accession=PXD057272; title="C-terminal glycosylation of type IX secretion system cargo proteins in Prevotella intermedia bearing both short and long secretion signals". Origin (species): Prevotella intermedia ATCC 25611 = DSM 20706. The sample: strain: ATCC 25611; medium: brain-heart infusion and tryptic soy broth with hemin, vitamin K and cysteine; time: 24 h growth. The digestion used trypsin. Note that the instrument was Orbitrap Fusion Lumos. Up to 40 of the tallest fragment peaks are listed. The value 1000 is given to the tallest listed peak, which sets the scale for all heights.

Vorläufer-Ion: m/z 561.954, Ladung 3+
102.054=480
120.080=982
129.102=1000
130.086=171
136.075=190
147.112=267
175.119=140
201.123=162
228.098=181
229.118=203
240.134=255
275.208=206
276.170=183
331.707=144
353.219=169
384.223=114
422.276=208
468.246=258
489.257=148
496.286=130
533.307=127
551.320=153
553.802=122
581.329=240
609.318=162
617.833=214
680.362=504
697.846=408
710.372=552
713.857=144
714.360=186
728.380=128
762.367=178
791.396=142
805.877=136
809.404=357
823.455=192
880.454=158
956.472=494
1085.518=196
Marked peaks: a1 102.054, imm F 120.080, y1-H2O 129.102, y1-NH3 130.086, y1 147.112, internal-LD-CO 201.123, internal-LD 229.118, b2-H2O 240.134, y2 275.208, internal-FK 276.170, b3-H2O 353.219, y3 422.276, b4-H2O 468.246, y4-H2O 533.307, y4 551.320, b5-H2O 581.329, y5 680.362, b6-H2O 710.372, y11 2+ 713.857, y11 2+ isotope 714.360, b6 728.380, y6-H2O 791.396, y6 809.404, y7 956.472, y8 1085.518
Sequence: EKLDIEFEEEFKK
Certainty: very high
Modified residues: none
Calculated monoisotopic mass: 1682.8403 Da
Intensity explained: 75%
Bond coverage: 9 of 12
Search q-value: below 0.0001
Observed mass: 1682.840 Da
Stretches of unproven order: E1-K2, L3-I5